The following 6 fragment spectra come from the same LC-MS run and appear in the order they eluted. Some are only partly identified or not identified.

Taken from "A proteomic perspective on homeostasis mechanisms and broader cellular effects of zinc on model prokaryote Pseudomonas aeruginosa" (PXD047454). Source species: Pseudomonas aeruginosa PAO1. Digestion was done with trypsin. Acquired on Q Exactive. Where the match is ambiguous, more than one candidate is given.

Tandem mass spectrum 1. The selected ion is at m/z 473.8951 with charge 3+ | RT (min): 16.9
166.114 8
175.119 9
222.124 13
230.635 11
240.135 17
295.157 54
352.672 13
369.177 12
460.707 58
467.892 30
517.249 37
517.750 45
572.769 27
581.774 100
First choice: EKEISEDEERR 0.99
Molecular formula: C56H94N18O25
Monoisotopic mass: 1418.6638 Da
Precursor error: -0.2 ppm
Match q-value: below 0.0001
Protein: Ribosome-recycling factor (frr, O82853)
Species: Pseudomonas aeruginosa
Fragment ions: y_9^2+ = 581.774, y_7^2+ = 460.707, y_4^2+ = 295.157, y_8^2+ M+1 = 517.750, y_8^2+ = 517.249, precursor-H2O^3+ = 467.892, y_9-H2O^2+ = 572.769, b_2-H2O = 240.135, y_5^2+ = 352.672, y_3-NH3^2+ = 222.124, b_3-H2O = 369.177, y_3^2+ = 230.635, y_1 = 175.119, y_2^2+ = 166.114

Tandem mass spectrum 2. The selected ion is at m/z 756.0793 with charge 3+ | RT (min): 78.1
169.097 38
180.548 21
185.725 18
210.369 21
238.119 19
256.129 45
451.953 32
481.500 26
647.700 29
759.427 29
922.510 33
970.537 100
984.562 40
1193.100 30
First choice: ASPAPASYAQPIKPKPYVPAGR 0.60
Fragment ions: y_18^2+ = 970.537, b_3 = 256.129, y_9 = 984.562, int PA = 169.097, y_7 = 759.427, b_3-H2O = 238.119

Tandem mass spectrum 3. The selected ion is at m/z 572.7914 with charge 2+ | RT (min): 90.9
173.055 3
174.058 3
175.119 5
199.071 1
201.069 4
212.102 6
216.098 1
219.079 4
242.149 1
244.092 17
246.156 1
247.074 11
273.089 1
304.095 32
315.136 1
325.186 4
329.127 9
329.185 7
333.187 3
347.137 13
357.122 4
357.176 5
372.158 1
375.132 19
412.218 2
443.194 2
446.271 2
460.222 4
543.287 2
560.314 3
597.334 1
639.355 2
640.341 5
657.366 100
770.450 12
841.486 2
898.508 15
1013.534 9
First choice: MDGAIPNLSAR 0.99
Molecular formula: C47H81N15O16S
Monoisotopic mass: 1143.5706 Da
Precursor error: -2.1 ppm
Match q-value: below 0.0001
Protein: B-type flagellin (fliC, P72151)
Species: Pseudomonas aeruginosa
Fragment ions: y_6 = 657.366, b_3 = 304.095, b_4 = 375.132, int DGA = 244.092, y_9 = 898.508, a_4 = 347.137, y_7 = 770.450, b_2 = 247.074, y_10 = 1013.534, y_6^2+ = 329.185, int PN = 212.102, y_6-NH3 = 640.341, y_1 = 175.119, int DGAI = 357.176, a_2 = 219.079, int IPN = 325.186, b_4-H2O = 357.122, y_5 = 560.314, y_3 = 333.187, int DG = 173.055, y_8 = 841.486, y_4 = 446.271, int PNLS = 412.218, y_6-H2O = 639.355, y_5-NH3 = 543.287, int GAI = 242.149, y_2 = 246.156

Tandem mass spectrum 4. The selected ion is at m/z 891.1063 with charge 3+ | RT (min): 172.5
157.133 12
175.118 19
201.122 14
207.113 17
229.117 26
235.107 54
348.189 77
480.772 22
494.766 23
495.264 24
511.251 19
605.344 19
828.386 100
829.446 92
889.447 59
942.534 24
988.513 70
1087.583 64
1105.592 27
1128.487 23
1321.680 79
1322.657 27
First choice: AQHPLAAAEVVVEEVEGNPGYYNSK 0.90
Molecular formula: C118H179N31O40
Monoisotopic mass: 2670.2926 Da
Precursor error: +1.7 ppm
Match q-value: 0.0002
Protein: Type VI secretion system sheath protein TssC1 (tssC1, Q9I748)
Species: Pseudomonas aeruginosa
Fragment ions: y_7 = 828.386, y_3 = 348.189, b_10 = 988.513, b_11 = 1087.583, b_9 = 889.447, int EV = 229.117, b_10^2+ M+1 = 495.264, y_10 = 1128.487, b_10^2+ = 494.766, y_4 = 511.251, int EV-CO = 201.122

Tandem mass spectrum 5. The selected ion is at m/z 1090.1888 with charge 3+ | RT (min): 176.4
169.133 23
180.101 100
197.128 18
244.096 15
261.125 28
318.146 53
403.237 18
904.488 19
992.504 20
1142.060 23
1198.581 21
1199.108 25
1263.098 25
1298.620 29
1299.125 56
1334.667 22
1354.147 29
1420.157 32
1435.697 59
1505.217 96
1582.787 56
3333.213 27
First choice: LM(ox)GLDQAELVNSFDHFTGTNASGSTVQSLGR 0.60
Fragment ions: y_15 = 1435.697, y_16 = 1582.787, b_3 = 318.146, b_2 = 261.125, y_14 = 1334.667, y_9 = 904.488, b_2-CH4SO = 197.128

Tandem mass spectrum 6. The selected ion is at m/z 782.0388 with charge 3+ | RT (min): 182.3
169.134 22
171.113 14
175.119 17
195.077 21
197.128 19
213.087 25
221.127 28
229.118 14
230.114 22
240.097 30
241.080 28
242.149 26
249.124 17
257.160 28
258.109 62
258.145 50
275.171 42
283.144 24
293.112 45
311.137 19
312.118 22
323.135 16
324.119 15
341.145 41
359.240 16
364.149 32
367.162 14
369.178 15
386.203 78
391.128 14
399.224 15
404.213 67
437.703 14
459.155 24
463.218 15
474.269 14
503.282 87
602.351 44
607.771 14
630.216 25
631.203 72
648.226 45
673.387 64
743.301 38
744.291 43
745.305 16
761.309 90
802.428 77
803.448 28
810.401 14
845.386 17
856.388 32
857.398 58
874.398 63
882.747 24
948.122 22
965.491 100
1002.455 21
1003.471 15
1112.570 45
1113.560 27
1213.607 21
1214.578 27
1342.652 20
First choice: QEAM(ox)GDLIQETFYEAVVEQK 0.99
Molecular formula: C102H158N24O37S
Monoisotopic mass: 2343.0940 Da
Precursor error: +0.2 ppm
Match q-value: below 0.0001
Protein: Trigger factor (tig, Q9I2U2)
Species: Pseudomonas aeruginosa
Fragment ions: y_8 = 965.491, b_7 = 761.309, y_4 = 503.282, y_3-H2O = 386.203, y_7 = 802.428, b_6-NH3 = 631.203, y_3 = 404.213, y_6 = 673.387, b_8 = 874.398, b_2 = 258.109, y_2-NH3 = 258.145, y_9 = 1112.570, b_6 = 648.226, int YE = 293.112, y_5 = 602.351, b_7-NH3 = 744.291, y_2 = 275.171, b_7-H2O = 743.301, b_8-H2O = 856.388, int YEA = 364.149, b_2-H2O = 240.097, y_2-H2O = 257.160, int TF-CO = 221.127, b_2-NH3 = 241.080, int IQ = 242.149, b_6-H2O = 630.216, b_4-NH3 = 459.155, b_3-NH3 = 312.118, a_2 = 230.114, y_10 = 1213.607, b_9 = 1002.455, y_11 = 1342.652, b_3-H2O = 311.137, int TF = 249.124, int GDLI = 399.224, int YEAV = 463.218, int DL = 229.118, b_8-CH4SO = 810.401, int AV = 171.113, int AM(ox)GD = 391.128